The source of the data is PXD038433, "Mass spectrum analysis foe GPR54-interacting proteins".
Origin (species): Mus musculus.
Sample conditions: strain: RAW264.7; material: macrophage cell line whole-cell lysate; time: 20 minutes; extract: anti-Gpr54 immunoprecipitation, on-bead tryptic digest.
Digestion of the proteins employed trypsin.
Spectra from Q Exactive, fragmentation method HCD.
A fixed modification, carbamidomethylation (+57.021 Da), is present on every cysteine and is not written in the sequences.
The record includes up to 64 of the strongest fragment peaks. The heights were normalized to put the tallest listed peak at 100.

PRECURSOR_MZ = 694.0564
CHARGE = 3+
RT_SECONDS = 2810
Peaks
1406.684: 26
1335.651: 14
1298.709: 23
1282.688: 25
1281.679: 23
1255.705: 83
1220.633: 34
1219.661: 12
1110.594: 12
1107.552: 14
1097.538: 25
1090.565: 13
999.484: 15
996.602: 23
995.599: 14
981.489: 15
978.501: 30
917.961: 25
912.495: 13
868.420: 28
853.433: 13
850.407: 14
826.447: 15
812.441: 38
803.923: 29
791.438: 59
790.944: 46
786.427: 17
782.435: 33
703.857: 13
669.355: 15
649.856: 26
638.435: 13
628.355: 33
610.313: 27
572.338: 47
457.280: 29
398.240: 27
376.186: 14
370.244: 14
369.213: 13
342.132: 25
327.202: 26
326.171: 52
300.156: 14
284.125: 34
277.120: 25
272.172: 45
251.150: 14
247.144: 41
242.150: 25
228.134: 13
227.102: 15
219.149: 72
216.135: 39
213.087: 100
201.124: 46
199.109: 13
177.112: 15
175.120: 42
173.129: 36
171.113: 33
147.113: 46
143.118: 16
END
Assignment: unassigned